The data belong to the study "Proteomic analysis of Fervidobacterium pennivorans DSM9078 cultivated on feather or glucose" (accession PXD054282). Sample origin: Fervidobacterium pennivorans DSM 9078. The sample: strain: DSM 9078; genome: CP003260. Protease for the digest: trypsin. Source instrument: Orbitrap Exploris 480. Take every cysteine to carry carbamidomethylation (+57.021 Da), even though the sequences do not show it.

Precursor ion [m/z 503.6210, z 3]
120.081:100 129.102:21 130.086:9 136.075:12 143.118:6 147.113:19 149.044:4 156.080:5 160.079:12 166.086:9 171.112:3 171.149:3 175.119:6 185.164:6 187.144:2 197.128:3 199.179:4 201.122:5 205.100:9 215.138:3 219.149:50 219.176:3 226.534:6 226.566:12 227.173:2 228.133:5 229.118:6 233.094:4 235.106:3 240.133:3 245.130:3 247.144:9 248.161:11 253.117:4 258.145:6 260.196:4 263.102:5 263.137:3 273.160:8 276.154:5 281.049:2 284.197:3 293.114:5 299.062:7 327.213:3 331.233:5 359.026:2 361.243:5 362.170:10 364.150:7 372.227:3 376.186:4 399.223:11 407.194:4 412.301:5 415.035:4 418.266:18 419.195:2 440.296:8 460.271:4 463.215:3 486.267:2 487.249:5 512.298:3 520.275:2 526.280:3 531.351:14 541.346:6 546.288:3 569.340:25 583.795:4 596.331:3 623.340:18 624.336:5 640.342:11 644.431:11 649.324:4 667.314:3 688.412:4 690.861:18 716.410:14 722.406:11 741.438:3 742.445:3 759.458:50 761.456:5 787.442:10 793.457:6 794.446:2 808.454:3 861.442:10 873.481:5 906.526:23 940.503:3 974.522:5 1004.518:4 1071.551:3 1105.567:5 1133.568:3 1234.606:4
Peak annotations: 147.11 y(1), 260.20 y(2), 331.23 y(3), 460.27 y(4), 623.34 y(5), 722.41 y(6), 940.50 y(8), 327.21 b(3), 440.30 b(4), 569.34 b(5), 716.41 b(6), 787.44 b(7), 129.10 y(1)-H2O, 130.09 y(1)-NH3, 526.28 y(9)-H2O++, 412.30 a(4), 541.35 a(5), 688.41 a(6), 284.20 int LGI, 364.15 int YEA, 463.22 int AVYE, 120.08 F immonium, 136.08 Y immonium
Ranking:
1) RLGIEFAVYEALK (0.99)
Calculated mass: 1507.8399 Da; Bond coverage: 10 of 12; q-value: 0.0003; Protein: Bifunctional protein FolD (folD, H9UE70); Neutral mass: 1507.841 Da; Order not shown by the fragments: R1-G3
Likely interfering peptide: VFDIIGLTK (2+, m/z 503.30): 247.14 b(2), 248.16 y(2), 361.24 y(3), 362.17 b(3), 418.27 y(4), 531.35 y(5), 644.43 y(6), 759.46 y(7), 906.53 y(8)